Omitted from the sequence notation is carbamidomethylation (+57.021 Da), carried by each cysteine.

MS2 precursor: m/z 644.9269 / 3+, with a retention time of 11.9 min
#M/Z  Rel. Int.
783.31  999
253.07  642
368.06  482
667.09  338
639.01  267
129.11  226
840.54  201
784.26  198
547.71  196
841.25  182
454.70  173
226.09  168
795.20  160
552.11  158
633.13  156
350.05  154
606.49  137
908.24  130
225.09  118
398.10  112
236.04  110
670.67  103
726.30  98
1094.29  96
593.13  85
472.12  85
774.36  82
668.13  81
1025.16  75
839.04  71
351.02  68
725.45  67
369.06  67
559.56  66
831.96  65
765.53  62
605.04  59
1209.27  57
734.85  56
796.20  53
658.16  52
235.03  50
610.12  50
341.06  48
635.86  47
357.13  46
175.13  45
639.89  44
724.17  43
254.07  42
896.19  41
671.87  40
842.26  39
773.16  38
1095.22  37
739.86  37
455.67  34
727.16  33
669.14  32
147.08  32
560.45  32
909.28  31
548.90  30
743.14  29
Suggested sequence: DHDPQMDGELKDCCGR
Est. probability: 99%
Lower-ranked matches: n/a
Mods: only the fixed ones
Chemical formula: C74H117N25O30S3
Calculated mass: 1931.7560 Da
Bonds covered: 13 of 15
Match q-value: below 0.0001
Observed mass: 1931.759 Da
Ions assigned:
175.13,y1
552.11,y4
667.09,y5
795.20,y6
908.24,y7
454.70,y7(2+)
1094.29,y9
547.71,y9(2+)
1209.27,y10
670.67,y11(2+)
734.85,y12(2+)
783.31,y13(2+)
840.54,y14(2+)
606.49,y15(3+)
253.07,b2
368.06,b3
593.13,b5
724.17,b6
896.19,b8
1025.16,b9
774.36,y13-H2O(2+)
235.03,b2-H2O
350.05,b3-H2O
225.09,a2
639.01,p-H2O(3+)
369.06,b3 iso1
668.13,y5 iso1
796.20,y6 iso1
1095.22,y9 iso1

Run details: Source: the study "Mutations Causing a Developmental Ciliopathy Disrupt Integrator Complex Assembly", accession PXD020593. Species listed for the study: Drosophila melanogaster and Homo sapiens. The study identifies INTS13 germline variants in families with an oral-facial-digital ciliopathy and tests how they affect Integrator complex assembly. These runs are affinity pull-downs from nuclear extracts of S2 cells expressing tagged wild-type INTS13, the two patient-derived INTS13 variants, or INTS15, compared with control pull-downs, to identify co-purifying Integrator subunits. enzyme=trypsin. Instrument: Orbitrap Fusion. Fragment m/z values are accurate only to about 0.5.